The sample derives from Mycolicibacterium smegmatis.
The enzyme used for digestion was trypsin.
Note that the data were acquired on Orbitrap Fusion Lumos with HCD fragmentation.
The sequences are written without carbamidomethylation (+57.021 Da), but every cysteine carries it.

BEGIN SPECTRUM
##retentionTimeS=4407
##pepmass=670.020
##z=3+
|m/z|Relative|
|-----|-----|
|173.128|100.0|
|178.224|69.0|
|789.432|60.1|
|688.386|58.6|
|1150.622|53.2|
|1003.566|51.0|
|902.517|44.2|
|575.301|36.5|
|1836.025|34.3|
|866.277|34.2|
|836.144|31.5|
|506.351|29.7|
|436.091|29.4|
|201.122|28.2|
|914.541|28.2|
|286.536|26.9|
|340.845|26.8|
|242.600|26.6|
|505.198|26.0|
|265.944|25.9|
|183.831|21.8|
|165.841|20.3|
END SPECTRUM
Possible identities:
1. SLATEDQIFTITLDEALK (0.90)
Modifications: none | Molecular formula: C89H146N20O32 | Calculated monoisotopic mass: 2007.0412 Da | Bond coverage: 7 of 17
Assigned peaks: y5 (575.301) | y6 (688.386) | y7 (789.432) | y8 (902.517) | y9 (1003.566) | y10 (1150.622) | b2 (201.122) | a2 (173.128)